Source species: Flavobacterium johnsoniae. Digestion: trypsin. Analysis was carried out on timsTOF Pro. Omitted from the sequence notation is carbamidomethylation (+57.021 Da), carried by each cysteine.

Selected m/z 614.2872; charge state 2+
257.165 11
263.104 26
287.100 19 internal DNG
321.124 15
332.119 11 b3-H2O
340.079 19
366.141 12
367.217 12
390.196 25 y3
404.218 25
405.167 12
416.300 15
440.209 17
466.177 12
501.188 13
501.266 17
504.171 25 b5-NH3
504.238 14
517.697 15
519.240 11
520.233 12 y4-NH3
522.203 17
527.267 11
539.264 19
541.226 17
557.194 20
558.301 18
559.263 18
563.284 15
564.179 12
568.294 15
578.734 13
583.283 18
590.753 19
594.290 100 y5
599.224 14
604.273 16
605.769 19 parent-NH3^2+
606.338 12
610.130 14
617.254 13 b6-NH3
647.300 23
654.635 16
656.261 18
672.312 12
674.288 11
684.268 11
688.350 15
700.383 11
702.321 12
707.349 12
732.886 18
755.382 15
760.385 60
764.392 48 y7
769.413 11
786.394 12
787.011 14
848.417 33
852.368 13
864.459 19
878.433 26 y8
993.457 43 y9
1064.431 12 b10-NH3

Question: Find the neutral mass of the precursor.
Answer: Computed: 1226.560 Da. Method: (m/z − 1.00728) × 2.

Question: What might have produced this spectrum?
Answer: FSDNGIGFDQK (prob. 0.99)

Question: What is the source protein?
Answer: histidine kinase (Fjoh_3820, A5FD80), residues 681 to 691.